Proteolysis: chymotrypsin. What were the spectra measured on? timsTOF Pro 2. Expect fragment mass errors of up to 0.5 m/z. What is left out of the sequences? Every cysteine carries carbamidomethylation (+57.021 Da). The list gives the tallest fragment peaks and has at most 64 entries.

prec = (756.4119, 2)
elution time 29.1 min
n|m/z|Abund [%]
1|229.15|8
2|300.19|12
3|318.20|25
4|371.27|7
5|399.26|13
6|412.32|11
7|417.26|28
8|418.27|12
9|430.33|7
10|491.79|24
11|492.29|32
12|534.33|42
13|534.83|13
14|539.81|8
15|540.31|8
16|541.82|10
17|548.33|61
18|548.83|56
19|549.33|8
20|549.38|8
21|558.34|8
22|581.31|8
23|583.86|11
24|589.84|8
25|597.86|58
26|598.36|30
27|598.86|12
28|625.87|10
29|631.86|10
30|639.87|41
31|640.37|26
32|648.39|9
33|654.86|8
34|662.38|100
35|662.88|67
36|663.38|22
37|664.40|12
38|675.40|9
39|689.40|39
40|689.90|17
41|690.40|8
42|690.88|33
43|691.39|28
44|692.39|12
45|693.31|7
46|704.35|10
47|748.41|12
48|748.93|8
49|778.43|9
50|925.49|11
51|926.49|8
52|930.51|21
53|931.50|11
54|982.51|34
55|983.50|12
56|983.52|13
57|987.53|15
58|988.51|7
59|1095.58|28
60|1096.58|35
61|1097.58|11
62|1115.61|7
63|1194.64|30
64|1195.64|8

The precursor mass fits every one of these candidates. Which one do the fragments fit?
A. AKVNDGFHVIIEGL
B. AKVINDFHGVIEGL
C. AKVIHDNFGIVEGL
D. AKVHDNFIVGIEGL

Select C (AKVIHDNFGIVEGL). Looking at matched b and y ions, we get 6 for A, 9 for B, 15 for C and 6 for D.

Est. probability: 99%
Fragment assignments:
y3-H2O: 300.19
y3: 318.20
y4-H2O: 399.26
b4: 412.32
y4: 417.26
b9^2: 491.79
b10^2: 548.33
b5: 549.38
b11^2: 597.86
b12^2: 662.38
b6: 664.40
b13^2: 690.88
b7: 778.43
b8: 925.49
b8 iso1: 926.49
b9: 982.51
b9 iso1: 983.50
b10: 1095.58
b11: 1194.64